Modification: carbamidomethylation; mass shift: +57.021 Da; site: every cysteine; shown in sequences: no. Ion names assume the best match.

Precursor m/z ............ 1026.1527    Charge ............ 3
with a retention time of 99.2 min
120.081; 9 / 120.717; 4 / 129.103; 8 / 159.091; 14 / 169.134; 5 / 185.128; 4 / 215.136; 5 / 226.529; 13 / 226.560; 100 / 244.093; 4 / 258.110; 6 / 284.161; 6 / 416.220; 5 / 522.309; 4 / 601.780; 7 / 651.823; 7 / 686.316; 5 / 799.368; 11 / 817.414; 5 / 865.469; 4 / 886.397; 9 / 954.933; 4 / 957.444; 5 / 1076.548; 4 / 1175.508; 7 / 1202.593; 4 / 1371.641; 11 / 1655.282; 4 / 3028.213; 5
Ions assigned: y6 at 799.368 | y7 +S at 886.397 | y8 +A at 957.444 | y10 +SM at 1175.508 | y12 +PV at 1371.641 | y12 2+ at 686.316 | b10 at 1076.548 | y1-H2O at 129.103 | int(SPV) at 284.161 | immonium F at 120.081 | immonium W at 159.091
Match: MIDTLFNGLAVEQWSPVSMASPYYNDK, 60% or another sequence or form, 40%
Neutral mass: 3075.436 Da

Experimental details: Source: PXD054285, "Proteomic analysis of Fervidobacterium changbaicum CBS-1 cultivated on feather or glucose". The sample comes from Fervidobacterium changbaicum. Sample details: strain: CBS-1; genome: CP026721. Digestion enzyme: trypsin. The data come from Orbitrap Exploris 480.